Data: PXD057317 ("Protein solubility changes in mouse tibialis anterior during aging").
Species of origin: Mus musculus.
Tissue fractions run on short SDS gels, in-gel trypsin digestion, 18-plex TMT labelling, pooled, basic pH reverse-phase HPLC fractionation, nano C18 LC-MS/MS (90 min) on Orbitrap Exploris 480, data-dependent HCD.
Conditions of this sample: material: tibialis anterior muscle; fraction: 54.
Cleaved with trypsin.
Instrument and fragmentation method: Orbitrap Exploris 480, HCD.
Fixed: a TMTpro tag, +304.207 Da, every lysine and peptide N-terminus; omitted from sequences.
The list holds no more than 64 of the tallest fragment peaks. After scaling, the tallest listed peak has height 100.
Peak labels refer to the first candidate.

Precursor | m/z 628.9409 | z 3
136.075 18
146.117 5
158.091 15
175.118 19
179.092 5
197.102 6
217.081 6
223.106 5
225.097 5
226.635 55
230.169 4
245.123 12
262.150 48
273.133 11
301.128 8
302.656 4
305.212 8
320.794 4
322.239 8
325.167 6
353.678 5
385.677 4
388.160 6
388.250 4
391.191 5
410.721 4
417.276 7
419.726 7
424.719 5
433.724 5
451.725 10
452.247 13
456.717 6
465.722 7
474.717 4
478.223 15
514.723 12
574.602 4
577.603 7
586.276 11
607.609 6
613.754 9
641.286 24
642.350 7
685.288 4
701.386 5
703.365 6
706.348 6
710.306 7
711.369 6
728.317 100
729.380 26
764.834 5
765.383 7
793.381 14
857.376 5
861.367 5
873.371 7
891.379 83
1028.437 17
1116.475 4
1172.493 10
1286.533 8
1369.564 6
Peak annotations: 136.08 = imm. Y | 158.09 = y1-NH3 | 175.12 = y1 | 197.10 = int(SH-CO) | 217.08 = int(SE) | 225.10 = int(SH) | 245.12 = y2-NH3 | 262.15 = y2 | 273.13 = int(HY-CO) | 301.13 = int(HY) | 305.21 = intact tag | 388.16 = int(SHY) | 391.19 = y3 | 452.25 = b1 | 478.22 = y4 | 514.72 = y8^2 | 607.61 = parent-CH4SO^3 | 641.29 = y5 | 706.35 = b4-CH4SO | 710.31 = y6-H2O | 728.32 = y6 | 793.38 = b5-CH4SO | 857.38 = b5 | 873.37 = y7-H2O | 891.38 = y7 | 1028.44 = y8 | 1172.49 = y10 | 1286.53 = y11 | 1369.56 = y12-CH4SO
Peptide: M(+15.99)M(+15.99)NGSHYSYSESR
Estimated confidence: confident, 99%
Also possible: none in contention
Formula: C71[13C]7H118N20[15N]2O28S2
Precursor error: -5.0 ppm
Share of listed intensity explained: 64%
Backbone bonds with an ion: 11 of 12
Protein: Parkinson disease protein 7 homolog (Park7, Q99LX0)
Observed mass: 1883.801 Da
Order not shown by the fragments: G4-S5